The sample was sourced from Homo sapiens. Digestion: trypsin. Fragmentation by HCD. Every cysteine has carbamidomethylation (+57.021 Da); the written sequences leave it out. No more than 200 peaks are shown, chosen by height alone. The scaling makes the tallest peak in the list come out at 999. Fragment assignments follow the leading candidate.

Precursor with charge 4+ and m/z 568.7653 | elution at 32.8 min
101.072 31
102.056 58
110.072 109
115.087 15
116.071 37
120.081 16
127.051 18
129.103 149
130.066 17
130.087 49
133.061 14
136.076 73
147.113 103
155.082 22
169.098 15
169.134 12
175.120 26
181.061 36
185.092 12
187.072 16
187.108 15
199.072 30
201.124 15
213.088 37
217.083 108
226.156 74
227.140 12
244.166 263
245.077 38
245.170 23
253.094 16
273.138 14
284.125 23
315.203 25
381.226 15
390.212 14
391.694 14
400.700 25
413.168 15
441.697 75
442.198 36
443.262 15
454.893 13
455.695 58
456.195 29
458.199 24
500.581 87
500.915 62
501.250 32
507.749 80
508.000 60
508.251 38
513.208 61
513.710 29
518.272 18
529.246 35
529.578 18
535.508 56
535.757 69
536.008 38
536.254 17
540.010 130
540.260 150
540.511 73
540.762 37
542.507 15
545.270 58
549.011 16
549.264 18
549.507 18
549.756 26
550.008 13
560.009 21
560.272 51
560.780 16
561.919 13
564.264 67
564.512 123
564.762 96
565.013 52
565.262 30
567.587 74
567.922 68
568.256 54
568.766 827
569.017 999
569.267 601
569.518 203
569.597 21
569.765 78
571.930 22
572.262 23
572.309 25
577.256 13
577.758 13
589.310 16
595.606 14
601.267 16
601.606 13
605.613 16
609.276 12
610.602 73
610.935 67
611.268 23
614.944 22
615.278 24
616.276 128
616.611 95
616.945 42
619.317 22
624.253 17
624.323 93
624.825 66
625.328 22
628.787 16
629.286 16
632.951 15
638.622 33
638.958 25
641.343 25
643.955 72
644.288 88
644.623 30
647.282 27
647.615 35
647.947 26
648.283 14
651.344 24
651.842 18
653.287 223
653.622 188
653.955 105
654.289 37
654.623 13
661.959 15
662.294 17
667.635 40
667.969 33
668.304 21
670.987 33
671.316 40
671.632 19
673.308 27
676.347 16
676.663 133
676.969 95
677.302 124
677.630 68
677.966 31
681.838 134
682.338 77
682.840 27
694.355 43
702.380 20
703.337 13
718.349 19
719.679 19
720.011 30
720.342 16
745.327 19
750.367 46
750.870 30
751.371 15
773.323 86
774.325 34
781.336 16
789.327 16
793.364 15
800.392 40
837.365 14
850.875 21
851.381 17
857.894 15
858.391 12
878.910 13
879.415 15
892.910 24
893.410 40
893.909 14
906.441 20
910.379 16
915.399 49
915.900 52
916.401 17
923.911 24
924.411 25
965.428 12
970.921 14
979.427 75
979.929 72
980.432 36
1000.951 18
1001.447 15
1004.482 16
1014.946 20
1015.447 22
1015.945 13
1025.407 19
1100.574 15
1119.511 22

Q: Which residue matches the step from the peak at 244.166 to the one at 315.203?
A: That is a gap of 71.037, so it matches alanine (A) (residue mass 71.037).

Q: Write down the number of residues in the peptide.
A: 18 residues in total.

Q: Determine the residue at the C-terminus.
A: Lysine, written K.

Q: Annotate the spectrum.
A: prec++++ 13C 569.017 | prec++++ 568.766 | prec++++ 13C2 569.267 | y2 244.166 | b15+++ 653.287 | prec++++ 13C3 569.518 | b15+++ 13C 653.622 | y17++++ 13C 540.260 | y1-H2O 129.103 | y11++ 681.838 | y16+++ 676.663 | y17++++ 540.010 | b16+++ 13C 677.302 | prec-NH3++++ 564.512 | imm(H) 110.072 | a2 217.083 | b15+++ 13C2 653.955 | y1 147.113 | prec-NH3++++ 13C 564.762 | b16+++ 676.969 | y10++ 624.323 | y12+++ 500.581 | b6 773.323 | y16++++ 507.749 | y11++ 13C 682.338 | b15++ 979.427 | y2-H2O 226.156 | y17++++ 13C2 540.511 | b14+++ 610.602 | b15++ 13C 979.929 | b14+++ 13C 610.935 | prec-H2O++++ 564.264 | y10++ 13C 624.825 | y12+++ 13C 500.915 | b8++ 513.208 | y16++++ 13C 508.000 | imm(E) 102.056 | b7++ 455.695 | prec-NH3++++ 13C2 565.013 | b14++ 13C 915.900 | y9++ 560.272 | y1-NH3 130.087 | b14++ 915.399 | y12++ 750.367 | b2 245.077 | y16++++ 13C2 508.251 | y17++++ 13C3 540.762 | b15+++ 13C3 654.289 | b15++ 13C2 980.432 | b12+++ 529.246 | b6 13C 774.325 | y12+++ 13C2 501.250 | imm(Q) 101.072 | y12++ 13C 750.870 | prec-NH3++++ 13C3 565.262 | y17+++ 13C 720.011 | b8++ 13C 513.710 | b7++ 13C 456.195 | y11++ 13C2 682.840 | y5 572.309 | y3 315.203 | b4 458.199 | b14+++ 13C2 611.268 | y2 13C 245.170 | b16++ 13C 1015.447 | y10++ 13C2 625.328 | b13++ 850.875 | b16++ 1014.946 | a6 745.327 | b8 1025.407 | y17+++ 719.679 | b12+++ 13C 529.578 | b14++ 13C2 916.401 | b13++ 13C 851.381 | y17+++ 13C2 720.342 | HD internal 253.094 | imm(F) 120.081 | EG internal 187.072 | b7 910.379 | y4 443.262 | y12++ 13C2 751.371 | AP internal 169.098 | b12++ 793.364 | b15-NH3++ 970.921 | b16++ 13C2 1015.945 | y11+++ 454.893 | b9++ 577.256 | b9++ 13C 577.758 | y2-NH3 227.140

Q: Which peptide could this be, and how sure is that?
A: DEGRWEHDKFREDEQAPK [near certain]